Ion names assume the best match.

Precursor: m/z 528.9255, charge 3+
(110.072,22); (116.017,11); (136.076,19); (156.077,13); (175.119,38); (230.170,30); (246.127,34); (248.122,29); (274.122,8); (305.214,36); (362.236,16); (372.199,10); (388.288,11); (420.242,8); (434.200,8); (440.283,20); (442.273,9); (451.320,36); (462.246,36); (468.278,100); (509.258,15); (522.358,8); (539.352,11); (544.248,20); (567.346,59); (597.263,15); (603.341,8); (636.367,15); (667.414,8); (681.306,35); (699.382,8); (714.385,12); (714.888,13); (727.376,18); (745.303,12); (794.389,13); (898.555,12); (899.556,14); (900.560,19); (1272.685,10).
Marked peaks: 156.077 [y1]; 745.303 [y6]; 468.278 [b1]; 567.346 [b2]; 727.376 [b3]; 509.258 [y4-64]; 681.306 [y6-64]; 794.389 [y7-64]; 440.283 [a1]; 539.352 [a2]; 699.382 [a3]; 110.072 [imm(H)]; 136.076 [imm(Y)]; 305.214 [cleaved tag]
Candidate peptides: {"(+304.21)-YVC(+57.02)LGDM(+15.99)NRH": "99%"}
Mods: a TMTpro tag on the N-terminus, carbamidomethylation on C3 and oxidation on M7; Precursor mass error: +2.4 ppm; Bonds covered: 5 of 9; Neutral mass: 1583.755 Da; Stretches of unproven order: G5-R9

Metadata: In terms of species, the sample is from Arabidopsis thaliana. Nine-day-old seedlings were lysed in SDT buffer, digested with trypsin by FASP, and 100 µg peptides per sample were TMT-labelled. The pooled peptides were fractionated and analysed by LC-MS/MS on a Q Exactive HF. Conditions of this sample: material: seedlings; medium: MS solid medium. Digestion was done with trypsin. These are HCD spectra acquired on Q Exactive HF.